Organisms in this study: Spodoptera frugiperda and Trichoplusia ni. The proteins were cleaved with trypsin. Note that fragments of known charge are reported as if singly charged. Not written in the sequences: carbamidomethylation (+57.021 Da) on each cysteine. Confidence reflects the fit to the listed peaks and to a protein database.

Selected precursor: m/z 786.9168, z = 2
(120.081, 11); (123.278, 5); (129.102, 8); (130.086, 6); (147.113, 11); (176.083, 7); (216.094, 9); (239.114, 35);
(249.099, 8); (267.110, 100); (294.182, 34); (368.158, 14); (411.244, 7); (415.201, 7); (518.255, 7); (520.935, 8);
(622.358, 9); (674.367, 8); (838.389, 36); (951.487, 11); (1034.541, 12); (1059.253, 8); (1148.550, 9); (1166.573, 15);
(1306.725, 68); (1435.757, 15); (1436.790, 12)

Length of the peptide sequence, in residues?
Peptide length = 13 residues.

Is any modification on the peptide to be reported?
Negative.

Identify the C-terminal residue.
Lysine (K).

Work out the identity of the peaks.
147.113 -> y1 | 294.182 -> y2 | 622.358 -> y5 | 1306.725 -> y11 | 267.110 -> b2 | 368.158 -> b3 | 838.389 -> b7 | 951.487 -> b8 | 1166.573 -> b10 | 129.102 -> y1-H2O | 130.086 -> y1-NH3 | 249.099 -> b2-H2O | 1148.550 -> b10-H2O | 239.114 -> a2 | 120.081 -> immonium F

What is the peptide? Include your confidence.
HETLLDELTNIFK (99%)